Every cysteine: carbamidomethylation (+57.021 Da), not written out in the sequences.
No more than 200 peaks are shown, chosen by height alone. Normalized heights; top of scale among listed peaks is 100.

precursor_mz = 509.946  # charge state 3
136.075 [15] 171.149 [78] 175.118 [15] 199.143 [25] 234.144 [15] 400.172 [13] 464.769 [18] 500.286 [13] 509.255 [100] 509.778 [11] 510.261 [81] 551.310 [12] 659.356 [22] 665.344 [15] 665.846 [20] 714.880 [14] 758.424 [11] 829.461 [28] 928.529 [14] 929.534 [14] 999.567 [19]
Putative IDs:
- VVNDTAVAVNQGGKR, 99%
Mods: none | Elemental formula: C63H110N22O22 | Calculated mass: 1526.8165 Da
Fragment matches:
- a2, 171.149
- y1, 175.118
- b2, 199.143
- y9^2+, 464.769
- y10^2+, 500.286
- y6, 659.356
- y13^2+, 665.344
- y13^2+ M+1, 665.846
- y14^2+, 714.880
- y7, 758.424
- y8, 829.461
- y9, 928.529
- y9 M+1, 929.534
- y10, 999.567

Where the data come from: Recorded for this sample: material: biological traces on historical clothing; extract: SDS-PAGE single band, trypsin digest. The peptides come from proteins digested with trypsin. Run on Orbitrap Astral.